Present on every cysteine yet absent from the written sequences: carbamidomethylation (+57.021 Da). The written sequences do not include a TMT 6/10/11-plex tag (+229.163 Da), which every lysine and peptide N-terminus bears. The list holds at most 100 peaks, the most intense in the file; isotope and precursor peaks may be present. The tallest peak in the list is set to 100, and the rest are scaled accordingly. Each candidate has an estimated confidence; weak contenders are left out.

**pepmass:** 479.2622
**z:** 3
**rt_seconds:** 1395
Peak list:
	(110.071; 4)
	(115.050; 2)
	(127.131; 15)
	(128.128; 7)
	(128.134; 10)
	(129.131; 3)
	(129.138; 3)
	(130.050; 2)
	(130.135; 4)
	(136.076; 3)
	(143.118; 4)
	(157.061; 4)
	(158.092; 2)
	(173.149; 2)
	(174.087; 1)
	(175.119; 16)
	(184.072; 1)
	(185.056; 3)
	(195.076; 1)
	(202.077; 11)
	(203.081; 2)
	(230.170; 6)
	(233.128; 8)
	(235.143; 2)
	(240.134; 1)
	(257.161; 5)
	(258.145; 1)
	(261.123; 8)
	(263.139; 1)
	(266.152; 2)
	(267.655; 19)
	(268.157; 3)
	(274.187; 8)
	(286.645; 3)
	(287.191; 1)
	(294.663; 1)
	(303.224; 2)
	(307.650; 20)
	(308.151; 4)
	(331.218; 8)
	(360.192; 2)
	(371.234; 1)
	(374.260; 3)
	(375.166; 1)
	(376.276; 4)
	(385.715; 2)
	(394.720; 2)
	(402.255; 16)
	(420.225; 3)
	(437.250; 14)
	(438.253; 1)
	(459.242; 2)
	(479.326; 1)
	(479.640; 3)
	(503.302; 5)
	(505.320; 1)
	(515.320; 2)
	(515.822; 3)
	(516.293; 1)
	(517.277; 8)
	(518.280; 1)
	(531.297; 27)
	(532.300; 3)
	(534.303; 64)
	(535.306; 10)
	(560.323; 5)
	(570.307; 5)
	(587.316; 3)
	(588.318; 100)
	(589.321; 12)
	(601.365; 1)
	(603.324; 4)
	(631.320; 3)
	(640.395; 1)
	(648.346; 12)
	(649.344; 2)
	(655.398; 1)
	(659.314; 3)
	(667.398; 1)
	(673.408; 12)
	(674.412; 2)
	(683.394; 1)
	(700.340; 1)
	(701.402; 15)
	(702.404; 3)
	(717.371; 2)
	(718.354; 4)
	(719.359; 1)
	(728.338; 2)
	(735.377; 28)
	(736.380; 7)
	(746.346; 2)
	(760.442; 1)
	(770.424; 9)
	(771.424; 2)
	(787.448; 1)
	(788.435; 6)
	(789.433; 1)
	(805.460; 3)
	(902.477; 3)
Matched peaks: 175.119 = y1 +R, 274.187 = y2 +V, 437.250 = y3 +Y, 534.303 = y4 +P, 267.655 = y4++, 648.346 = y5 +N, 735.377 = y6 +S, 331.218 = b1 +T, 402.255 = b2 +A, 531.297 = b3 +E, 588.318 = b4 +G, 701.402 = b5 +I, 788.435 = b6 +S, 902.477 = b7 +N, 158.092 = y1-NH3, 257.161 = y2-NH3, 420.225 = y3-NH3, 516.293 = y4-H2O, 517.277 = y4-NH3, 631.320 = y5-NH3, 717.371 = y6-H2O, 718.354 = y6-NH3, 570.307 = b4-H2O, 683.394 = b5-H2O, 770.424 = b6-H2O, 303.224 = a1, 374.260 = a2, 503.302 = a3, 560.323 = a4, 673.408 = a5, 760.442 = a6, 233.128 = int. PY-CO, 235.143 = int. YV-CO, 240.134 = int. GIS-H2O, 258.145 = int. GIS, 261.123 = int. PY, 263.139 = int. YV, 360.192 = int. PYV, 375.166 = int. NPY, 136.076 = imm. Y, 230.170 = cleaved tag, 127.131 = tag reporter, 128.128 = tag reporter, 128.134 = tag reporter, 129.131 = tag reporter, 129.138 = tag reporter, 130.135 = tag reporter, 268.157 = y4++ M+1, 438.253 = y3 M+1, 518.280 = y4-NH3 M+1, 532.300 = b3 M+1, 535.306 = y4 M+1, 589.321 = b4 M+1, 649.344 = y5 M+1, 674.412 = a5 M+1, 702.404 = b5 M+1, 719.359 = y6-NH3 M+1, 736.380 = y6 M+1, 771.424 = b6-H2O M+1, 789.433 = b6 M+1
Candidates, best first:
#1 TAEGISNPYVR	very high
Mods: only the fixed ones | Chemical formula: C60[13C]4H103N16[15N]O20 | Matched intensity: 82% | Backbone bonds with an ion: 10 of 10 | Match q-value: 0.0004 | Neutral mass: 1434.765 Da | Cleavage: one end was not made by the enzyme | Order not fixed by the main ion series: none

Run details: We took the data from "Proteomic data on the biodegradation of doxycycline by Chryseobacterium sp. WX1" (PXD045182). Source organism: Chryseobacterium sp. P567. Sample conditions: strain: WX1; material: cells; time: 24 h; medium: doxycycline degradation medium. Digestion of the proteins employed trypsin. Note that the data were acquired on Orbitrap Exploris 480 with HCD fragmentation.